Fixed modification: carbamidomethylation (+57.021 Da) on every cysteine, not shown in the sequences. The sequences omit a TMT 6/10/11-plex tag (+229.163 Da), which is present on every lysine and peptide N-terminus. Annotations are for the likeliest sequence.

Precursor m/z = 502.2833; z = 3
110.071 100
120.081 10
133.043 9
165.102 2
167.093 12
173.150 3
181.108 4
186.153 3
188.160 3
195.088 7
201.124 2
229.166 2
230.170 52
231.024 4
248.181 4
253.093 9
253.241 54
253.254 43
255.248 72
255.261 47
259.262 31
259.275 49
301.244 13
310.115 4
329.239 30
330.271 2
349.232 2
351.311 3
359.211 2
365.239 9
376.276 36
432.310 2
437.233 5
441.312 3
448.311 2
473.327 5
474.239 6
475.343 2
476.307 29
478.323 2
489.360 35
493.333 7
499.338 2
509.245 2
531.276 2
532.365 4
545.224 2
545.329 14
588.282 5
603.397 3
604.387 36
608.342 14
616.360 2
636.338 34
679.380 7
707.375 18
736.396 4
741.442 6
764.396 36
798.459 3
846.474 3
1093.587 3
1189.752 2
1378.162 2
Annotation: 110.071: Imm-H, 120.081: Imm-F, 133.043: Imm-C(cam), 167.093: internal GH-CO, 195.088: internal GH, 230.170: tag ion, 253.093: internal HD, 301.244: a1, 310.115: internal GHD, 329.239: b1, 376.276: y1, 448.311: a2, 476.307: b2, 489.360: y2, 604.387: y3, 608.342: a3, 636.338: b3, 679.380: a4, 707.375: b4, 736.396: a5, 741.442: y4, 764.396: b5
Call: VFCAGHDLK
Match confidence: high, 99%
Close rivals: n/a
Modified residues: only the fixed ones | Formula: C62[13C]8H111N15[15N]2O17S | Theoretical neutral mass: 1503.8274 Da | Share of listed intensity explained: 55% | Bonds covered: 8 of 8 | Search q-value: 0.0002 | From protein: Enoyl-CoA hydratase domain-containing protein 3, mitochondrial (MGAL_10B073627, A0A8B6CLL0) | Protein positions: 87-95 | Precursor neutral mass: 1503.828 Da

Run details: The sample derives from Mytilus galloprovincialis. Conditions of this sample: material: oocytes; multiplexed conditions: seawater control, DMSO 1.5 M, ethylene glycol 1.5 M, each cryoprotectant with flash freezing or monitored slow freezing; fraction: 6. Proteins were subjected to digestion with trypsin. For these measurements the instrument was LTQ Orbitrap Elite.